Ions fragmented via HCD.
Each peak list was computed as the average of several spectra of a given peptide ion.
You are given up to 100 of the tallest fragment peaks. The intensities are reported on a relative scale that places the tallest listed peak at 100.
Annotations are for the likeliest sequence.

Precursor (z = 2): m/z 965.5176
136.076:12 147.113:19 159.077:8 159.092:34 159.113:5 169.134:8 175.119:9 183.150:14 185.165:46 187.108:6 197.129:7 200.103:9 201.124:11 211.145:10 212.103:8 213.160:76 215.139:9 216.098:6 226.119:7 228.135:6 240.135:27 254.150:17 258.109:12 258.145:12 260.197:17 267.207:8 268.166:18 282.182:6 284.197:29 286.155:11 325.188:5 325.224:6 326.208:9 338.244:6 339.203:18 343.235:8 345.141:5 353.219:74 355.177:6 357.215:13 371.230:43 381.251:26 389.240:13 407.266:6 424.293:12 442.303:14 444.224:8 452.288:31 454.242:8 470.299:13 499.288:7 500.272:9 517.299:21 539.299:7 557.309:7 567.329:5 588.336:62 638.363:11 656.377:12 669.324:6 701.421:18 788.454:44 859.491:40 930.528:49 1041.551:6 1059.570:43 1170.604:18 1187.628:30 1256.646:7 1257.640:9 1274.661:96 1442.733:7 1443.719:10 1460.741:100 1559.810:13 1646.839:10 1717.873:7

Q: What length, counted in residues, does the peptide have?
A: Its length is 18 residues.

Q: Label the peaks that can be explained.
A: {"y1": 147.113, "y2": 260.197, "y3": 389.240, "y4": 517.299, "y5": 588.336, "y6": 701.421, "y7": 788.454, "y8": 859.491, "y9": 930.528, "y10": 1059.570, "y11": 1187.628, "y12": 1274.661, "y13": 1460.741, "y14": 1559.810, "y15": 1646.839, "y16": 1717.873, "b2": 213.160, "b3": 284.197, "b4": 371.230, "b5": 470.299, "b6": 656.377, "y4-H2O": 499.288, "y4-NH3": 500.272, "y10-H2O": 1041.551, "y11-NH3": 1170.604, "y12-H2O": 1256.646, "y12-NH3": 1257.640, "y13-H2O": 1442.733, "y13-NH3": 1443.719, "b4-H2O": 353.219, "b5-H2O": 452.288, "b6-H2O": 638.363, "a2": 185.165, "a4": 343.235, "a5": 442.303, "int(AS)": 159.077, "int(SV-CO)": 159.113, "int(SV)": 187.108, "int(AQ)": 200.103, "int(SI)": 201.124, "int(SQ)": 216.098, "int(ASV-H2O)": 240.135, "int(QE)": 258.109, "int(ASV)": 258.145, "int(VW)": 286.155, "int(SQE)": 345.141, "int(ASVW)": 444.224, "imm. W": 159.092}

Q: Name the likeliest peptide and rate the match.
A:
- VLASVWSQEAASIAQEIK (0.99)

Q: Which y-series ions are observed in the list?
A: y1, y2, y3, y4, y5, y6, y7, y8, y9, y10, y11, y12, y13, y14, y15 and y16.

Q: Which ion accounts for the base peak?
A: The ion observed at m/z 1460.741 is y13. It represents the last 13 residues (WSQEAASIAQEIK), charge 1+.